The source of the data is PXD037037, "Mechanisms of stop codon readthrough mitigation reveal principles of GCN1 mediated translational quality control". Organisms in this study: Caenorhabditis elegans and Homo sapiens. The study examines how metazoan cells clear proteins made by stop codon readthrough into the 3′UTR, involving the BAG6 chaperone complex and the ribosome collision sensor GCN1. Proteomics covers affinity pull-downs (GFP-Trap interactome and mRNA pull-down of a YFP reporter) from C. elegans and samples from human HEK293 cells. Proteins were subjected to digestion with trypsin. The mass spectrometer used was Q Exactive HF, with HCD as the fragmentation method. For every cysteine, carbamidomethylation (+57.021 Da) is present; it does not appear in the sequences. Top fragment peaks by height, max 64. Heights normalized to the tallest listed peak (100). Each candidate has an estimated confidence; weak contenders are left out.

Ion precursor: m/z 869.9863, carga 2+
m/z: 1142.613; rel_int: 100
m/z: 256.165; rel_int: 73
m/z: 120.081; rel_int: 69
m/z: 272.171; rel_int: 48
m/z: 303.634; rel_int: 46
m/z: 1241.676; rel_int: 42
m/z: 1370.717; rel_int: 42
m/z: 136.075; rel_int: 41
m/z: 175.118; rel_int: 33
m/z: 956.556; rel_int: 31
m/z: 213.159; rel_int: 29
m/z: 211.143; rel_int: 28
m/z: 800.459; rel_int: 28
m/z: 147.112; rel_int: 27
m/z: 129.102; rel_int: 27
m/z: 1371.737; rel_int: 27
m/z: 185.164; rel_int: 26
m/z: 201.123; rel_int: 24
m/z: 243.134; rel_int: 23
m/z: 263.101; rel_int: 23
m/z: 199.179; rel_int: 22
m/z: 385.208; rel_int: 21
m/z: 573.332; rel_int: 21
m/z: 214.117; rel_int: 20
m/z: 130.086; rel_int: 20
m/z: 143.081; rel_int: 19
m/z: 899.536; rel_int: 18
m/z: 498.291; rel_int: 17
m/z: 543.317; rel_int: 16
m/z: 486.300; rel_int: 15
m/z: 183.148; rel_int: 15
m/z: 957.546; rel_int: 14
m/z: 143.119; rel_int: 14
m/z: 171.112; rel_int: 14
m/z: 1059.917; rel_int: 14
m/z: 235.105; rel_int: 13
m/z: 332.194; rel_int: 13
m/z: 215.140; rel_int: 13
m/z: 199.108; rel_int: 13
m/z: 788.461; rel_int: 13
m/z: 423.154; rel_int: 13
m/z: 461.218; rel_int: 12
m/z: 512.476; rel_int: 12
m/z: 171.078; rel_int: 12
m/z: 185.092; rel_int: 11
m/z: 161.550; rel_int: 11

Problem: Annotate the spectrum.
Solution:
* 143.081 = b2
* 175.118 = y1
* 183.148 = internal IP-CO
* 201.123 = internal LS
* 211.143 = internal IP
* 214.117 = internal VN
* 215.140 = internal TI
* 243.134 = internal IE
* 256.165 = b3
* 272.171 = y2
* 486.300 = y4
* 498.291 = b5
* 573.332 = y5
* 800.459 = y7
* 899.536 = y8
* 956.556 = y9
* 1142.613 = y11
* 1241.676 = y12
* 1370.717 = y13

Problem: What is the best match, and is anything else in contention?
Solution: AALIEVGEGVNLSTIPR
How sure: confident

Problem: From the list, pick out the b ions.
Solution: b2, b3 and b5.

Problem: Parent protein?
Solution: Paraneoplastic antigen-like protein 8A (PNMA8A, Q86V59, Homo sapiens), residues 68 to 84.

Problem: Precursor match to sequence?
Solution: Expected m/z 869.9885; deviation -2.6 ppm.

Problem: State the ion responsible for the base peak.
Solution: The peak at m/z 1142.613 comes from y11, that is, the last 11 residues (GEGVNLSTIPR), charge 1+.